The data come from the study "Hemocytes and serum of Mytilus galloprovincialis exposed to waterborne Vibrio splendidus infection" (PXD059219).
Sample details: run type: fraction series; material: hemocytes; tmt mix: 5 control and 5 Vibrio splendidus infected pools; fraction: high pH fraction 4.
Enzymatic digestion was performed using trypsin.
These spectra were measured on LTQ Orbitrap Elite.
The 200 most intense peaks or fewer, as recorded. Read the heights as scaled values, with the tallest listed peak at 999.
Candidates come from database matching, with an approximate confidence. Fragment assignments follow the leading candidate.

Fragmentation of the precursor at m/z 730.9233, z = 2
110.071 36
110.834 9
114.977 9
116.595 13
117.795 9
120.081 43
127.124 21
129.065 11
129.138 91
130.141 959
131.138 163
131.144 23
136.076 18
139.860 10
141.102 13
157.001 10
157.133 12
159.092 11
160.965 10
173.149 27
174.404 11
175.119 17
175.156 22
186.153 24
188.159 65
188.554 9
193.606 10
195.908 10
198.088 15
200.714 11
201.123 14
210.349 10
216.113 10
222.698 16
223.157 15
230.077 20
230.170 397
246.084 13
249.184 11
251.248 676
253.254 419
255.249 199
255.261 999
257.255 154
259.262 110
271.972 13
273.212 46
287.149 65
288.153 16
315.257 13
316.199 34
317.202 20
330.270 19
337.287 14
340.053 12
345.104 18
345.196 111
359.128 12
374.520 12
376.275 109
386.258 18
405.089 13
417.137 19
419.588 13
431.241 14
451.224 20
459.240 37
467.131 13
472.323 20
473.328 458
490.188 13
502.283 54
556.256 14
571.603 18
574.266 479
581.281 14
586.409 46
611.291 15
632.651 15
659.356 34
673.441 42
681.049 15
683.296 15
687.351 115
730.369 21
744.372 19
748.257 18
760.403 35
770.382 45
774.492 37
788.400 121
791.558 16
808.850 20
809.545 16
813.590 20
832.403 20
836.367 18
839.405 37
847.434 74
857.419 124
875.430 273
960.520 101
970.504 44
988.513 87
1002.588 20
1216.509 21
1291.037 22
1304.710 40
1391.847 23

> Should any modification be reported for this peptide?
Yes, this peptide has a TMT 6/10/11-plex tag on the N-terminus and a TMT 6/10/11-plex tag on K9.

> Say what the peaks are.
mz,ion
127.124,tag reporter
129.138,tag reporter
130.141,tag reporter
131.138,tag reporter
131.144,tag reporter
230.170,intact tag
345.196,b1
376.275,y1
431.241,a2
459.240,b2
473.328,y2
556.256,b3-H2O
574.266,b3
586.409,y3
659.356,a4
673.441,y4
687.351,b4
760.403,a5
770.382,b5-H2O
774.492,y5
788.400,b5
847.434,a6
857.419,b6-H2O
875.430,b6
960.520,a7
970.504,b7-H2O
988.513,b7

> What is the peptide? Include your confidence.
* (+229.16)-DNDLTSLPK(+229.16) (99%)